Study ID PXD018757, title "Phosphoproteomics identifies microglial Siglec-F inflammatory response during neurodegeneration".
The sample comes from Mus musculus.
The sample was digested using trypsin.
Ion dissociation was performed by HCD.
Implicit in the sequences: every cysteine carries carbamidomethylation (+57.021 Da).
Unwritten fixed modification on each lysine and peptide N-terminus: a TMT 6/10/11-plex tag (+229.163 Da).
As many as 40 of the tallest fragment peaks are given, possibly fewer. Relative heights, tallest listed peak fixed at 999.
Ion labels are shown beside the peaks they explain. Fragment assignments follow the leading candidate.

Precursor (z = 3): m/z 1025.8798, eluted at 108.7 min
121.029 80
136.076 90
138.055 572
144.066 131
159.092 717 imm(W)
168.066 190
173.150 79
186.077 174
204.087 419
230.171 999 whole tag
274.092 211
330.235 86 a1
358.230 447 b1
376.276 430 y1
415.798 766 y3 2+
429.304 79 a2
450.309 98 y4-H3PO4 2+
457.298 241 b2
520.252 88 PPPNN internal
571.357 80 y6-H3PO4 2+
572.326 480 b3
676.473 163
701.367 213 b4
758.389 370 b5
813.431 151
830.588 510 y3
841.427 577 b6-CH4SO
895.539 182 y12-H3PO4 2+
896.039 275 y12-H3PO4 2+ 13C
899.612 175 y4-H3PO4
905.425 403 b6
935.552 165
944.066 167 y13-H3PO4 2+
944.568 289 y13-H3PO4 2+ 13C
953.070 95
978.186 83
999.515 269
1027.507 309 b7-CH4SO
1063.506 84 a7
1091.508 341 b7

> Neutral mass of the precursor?
M = (m/z − 1.00728) × 3 = 3074.618 Da.

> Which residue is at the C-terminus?
Lysine (K)

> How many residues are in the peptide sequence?
Its length is 20 residues.

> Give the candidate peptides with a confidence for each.
QVDEGM[Oxidation]WPPPNNLLNQS[Phospho]PKK
Estimated confidence: 99%

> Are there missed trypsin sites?
1, located after K19.

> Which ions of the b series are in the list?
b1, b2, b3, b4, b5, b6 and b7.

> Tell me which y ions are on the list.
y1 and y3.